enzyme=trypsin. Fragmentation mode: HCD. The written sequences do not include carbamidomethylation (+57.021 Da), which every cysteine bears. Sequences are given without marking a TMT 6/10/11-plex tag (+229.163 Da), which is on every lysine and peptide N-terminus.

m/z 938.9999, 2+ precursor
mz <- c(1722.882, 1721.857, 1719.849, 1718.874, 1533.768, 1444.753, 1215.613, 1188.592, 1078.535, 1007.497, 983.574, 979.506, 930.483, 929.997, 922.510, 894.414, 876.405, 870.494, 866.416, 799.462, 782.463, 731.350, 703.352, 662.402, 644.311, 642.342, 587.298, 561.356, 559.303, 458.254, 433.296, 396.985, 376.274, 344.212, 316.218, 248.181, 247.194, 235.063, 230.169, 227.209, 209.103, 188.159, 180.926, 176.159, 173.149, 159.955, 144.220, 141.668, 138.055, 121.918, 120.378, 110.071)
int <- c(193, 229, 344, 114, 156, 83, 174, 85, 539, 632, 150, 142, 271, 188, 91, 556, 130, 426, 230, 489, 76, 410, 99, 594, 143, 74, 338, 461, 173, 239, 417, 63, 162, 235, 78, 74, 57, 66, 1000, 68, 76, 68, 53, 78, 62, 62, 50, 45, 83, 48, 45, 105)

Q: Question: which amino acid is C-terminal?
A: Residue: lysine (K).

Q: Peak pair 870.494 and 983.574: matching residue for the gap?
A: Between the peaks lies a gap of 113.080, matching leucine or isoleucine (L/I), for which the residue mass is 113.084.

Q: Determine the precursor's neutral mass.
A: It is 1875.985 Da, since (m/z − 1.00728) × 2 gives that value.

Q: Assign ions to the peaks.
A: imm H 110.071; AH internal 209.103; cleaved tag 230.169; a1 316.218; b1 344.212; y1 376.274; y2 433.296; b2 458.254; a3 559.303; y3 561.356; b3 587.298; y4 662.402; a5 703.352; b5 731.350; y5 799.462; a6 866.416; y6 870.494; b6-H2O 876.405; b6 894.414; precursor-H2O^2 929.997; precursor-NH3^2 930.483; a7 979.506; y7 983.574; b7 1007.497; b8 1078.535

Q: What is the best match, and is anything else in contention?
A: NNEGSYLAHTQGK - 99%